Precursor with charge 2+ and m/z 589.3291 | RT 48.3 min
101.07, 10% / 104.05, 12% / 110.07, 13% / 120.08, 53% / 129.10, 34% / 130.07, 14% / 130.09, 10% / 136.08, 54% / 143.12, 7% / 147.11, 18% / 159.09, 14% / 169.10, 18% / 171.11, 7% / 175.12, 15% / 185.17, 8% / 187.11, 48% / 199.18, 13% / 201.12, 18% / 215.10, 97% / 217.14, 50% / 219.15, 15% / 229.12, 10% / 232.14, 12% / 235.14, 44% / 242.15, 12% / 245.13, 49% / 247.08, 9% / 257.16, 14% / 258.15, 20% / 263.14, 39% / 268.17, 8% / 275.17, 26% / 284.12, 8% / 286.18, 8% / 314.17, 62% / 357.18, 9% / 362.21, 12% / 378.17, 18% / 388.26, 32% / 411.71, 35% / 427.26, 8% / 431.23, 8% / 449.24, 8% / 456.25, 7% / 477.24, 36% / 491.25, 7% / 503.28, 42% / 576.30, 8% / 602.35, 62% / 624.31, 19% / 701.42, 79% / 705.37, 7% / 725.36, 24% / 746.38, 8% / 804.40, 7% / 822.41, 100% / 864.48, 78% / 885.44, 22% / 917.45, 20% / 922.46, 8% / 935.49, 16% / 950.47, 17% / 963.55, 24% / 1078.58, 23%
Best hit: VDVYVVDLQK (0.99)
Formula: C54H88N12O17 | Theoretical neutral mass: 1176.6390 Da | Precursor mass error: +3.9 ppm | Matched intensity: 61% | Backbone bonds with an ion: 9 of 9 | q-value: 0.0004 | Source protein: Major antigen-like (LOC116302482, A0A6P8ILJ0) | Location: 1502-1511 | Observed mass: 1176.644 Da
Marked peaks:
| m/z | ion |
|---|---|
| 147.11 | y(1) |
| 275.17 | y(2) |
| 388.26 | y(3) |
| 503.28 | y(4) |
| 602.35 | y(5) |
| 701.42 | y(6) |
| 864.48 | y(7) |
| 963.55 | y(8) |
| 1078.58 | y(9) |
| 215.10 | b(2) |
| 314.17 | b(3) |
| 477.24 | b(4) |
| 576.30 | b(5) |
| 129.10 | y(1)-H2O |
| 130.09 | y(1)-NH3 |
| 257.16 | y(2)-H2O |
| 258.15 | y(2)-NH3 |
| 187.11 | a(2) |
| 286.18 | a(3) |
| 449.24 | a(4) |
| 201.12 | int. DL-CO |
| 229.12 | int. DL |
| 235.14 | int. VY-CO |
| 242.15 | int. LQ |
| 263.14 | int. VY |
| 357.18 | int. DLQ |
| 362.21 | int. VYV |
| 378.17 | int. DVY |
| 427.26 | int. VVDL |
| 456.25 | int. VDLQ |
| 101.07 | immonium Q |
| 136.08 | immonium Y |

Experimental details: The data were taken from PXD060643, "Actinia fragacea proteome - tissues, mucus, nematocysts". Source species: Actinia fragacea. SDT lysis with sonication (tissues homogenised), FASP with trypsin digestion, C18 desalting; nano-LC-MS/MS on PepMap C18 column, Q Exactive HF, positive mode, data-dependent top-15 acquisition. Sample details: extract: SDT buffer protein extract, trypsin digest. The protein sample was treated with trypsin for digestion. For these measurements the instrument was Q Exactive HF and fragmentation was done by HCD.